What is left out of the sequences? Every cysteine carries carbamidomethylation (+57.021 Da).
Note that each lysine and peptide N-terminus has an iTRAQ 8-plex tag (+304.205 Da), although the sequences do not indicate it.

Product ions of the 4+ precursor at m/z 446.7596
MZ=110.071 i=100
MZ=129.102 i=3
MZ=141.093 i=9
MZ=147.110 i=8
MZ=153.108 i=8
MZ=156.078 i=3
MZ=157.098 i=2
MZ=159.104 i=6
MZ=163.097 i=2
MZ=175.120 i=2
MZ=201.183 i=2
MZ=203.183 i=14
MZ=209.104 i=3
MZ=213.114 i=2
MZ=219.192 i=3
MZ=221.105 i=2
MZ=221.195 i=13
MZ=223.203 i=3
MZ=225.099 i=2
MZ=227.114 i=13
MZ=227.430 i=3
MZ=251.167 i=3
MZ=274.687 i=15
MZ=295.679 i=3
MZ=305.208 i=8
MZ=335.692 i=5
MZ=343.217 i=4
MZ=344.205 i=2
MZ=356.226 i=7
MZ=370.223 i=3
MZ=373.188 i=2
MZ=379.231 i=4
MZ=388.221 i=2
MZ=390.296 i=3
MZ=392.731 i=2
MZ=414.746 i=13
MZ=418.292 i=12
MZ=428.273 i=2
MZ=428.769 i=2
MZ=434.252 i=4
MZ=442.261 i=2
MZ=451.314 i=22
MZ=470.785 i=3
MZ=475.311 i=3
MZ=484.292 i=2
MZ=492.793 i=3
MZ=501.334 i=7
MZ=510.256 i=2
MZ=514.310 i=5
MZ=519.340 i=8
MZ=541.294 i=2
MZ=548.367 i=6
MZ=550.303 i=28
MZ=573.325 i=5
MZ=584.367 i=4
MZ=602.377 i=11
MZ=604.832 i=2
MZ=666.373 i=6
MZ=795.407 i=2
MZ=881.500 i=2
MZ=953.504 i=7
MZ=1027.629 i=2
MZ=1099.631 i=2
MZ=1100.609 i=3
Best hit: ERPPVTDHPK (confident)
Molecular formula: C65[13C]14H130N22[15N]2O22 | Calculated mass: 1783.0202 Da | Precursor error: -6.1 ppm | Intensity explained: 49% | Bonds covered: 9 of 9 | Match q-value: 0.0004 | Neutral mass: 1783.009 Da | Residues the ladder does not order: none
Assigned peaks:
110.071: immonium H
274.687: y2++
295.679: b2++
305.208: cleaved tag
335.692: b3-NH3++
343.217: y3++
344.205: b3++
392.731: b4++
434.252: b1
442.261: b5++
451.314: y1
492.793: b6++
541.294: b7-H2O++
548.367: y2
550.303: b7++
573.325: b2-NH3

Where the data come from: The sample was prepared from Capra hircus. Protease: trypsin. Tandem mass spectra were obtained on Q Exactive HF.